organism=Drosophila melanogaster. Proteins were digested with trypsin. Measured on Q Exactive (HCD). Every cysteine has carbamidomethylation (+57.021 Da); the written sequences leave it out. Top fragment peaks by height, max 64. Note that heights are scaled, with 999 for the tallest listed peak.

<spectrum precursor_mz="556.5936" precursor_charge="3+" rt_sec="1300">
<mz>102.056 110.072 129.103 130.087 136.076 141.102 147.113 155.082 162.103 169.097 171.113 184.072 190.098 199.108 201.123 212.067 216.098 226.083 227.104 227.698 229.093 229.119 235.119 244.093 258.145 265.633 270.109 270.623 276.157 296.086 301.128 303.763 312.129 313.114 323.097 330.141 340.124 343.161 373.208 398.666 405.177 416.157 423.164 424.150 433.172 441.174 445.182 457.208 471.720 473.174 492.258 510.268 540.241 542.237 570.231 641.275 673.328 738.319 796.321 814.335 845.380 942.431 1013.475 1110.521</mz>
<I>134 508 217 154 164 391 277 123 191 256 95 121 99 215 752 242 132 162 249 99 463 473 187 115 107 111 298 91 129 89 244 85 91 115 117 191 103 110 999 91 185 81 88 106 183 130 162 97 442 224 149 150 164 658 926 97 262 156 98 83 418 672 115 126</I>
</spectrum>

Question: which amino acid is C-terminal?
K, lysine.

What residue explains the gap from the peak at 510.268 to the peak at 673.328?
Gap of 163.060 observed, consistent with residue mass 163.063 for tyrosine (Y).

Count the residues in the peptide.
15 residues.

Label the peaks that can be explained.
102.056 = immonium E; 110.072 = immonium H; 129.103 = y1-H2O; 130.087 = y1-NH3; 136.076 = immonium Y; 141.102 = int. PA-CO; 147.113 = y1; 155.082 = int. PG; 169.097 = int. PA; 171.113 = int. TP-CO; 199.108 = int. TP; 201.123 = a2; 216.098 = int. NT; 226.083 = int. EN-H2O; 227.104 = int. PE; 229.093 = int. NN; 229.119 = b2; 235.119 = int. HP; 244.093 = int. EN; 258.145 = y2-H2O; 270.109 = int. PGD; 276.157 = y2; 301.128 = int. YH; 312.129 = int. NNT-H2O; 330.141 = int. NNT; 343.161 = b3; 373.208 = y3; 416.157 = int. DYH; 433.172 = int. PGDY; 457.208 = b4; 471.720 = y8²⁺; 492.258 = y4-H2O; 510.268 = y4; 540.241 = b5-H2O; 570.231 = int. PGDYH; 673.328 = y5; 845.380 = y7; 942.431 = y8; 1013.475 = y9; 1110.521 = y10

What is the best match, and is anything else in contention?
VENNTPAPGDYHPEK (0.99)

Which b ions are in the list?
b2, b3 and b4.

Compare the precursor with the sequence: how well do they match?
The calculated m/z comes out at 556.5935, for an error of +0.2 ppm.

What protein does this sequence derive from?
Uncharacterized protein, isoform I (Dmel\CG8086, M9PB71), residues 559 to 573 (other genes whose proteins hold it: 1).

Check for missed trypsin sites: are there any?
It has none.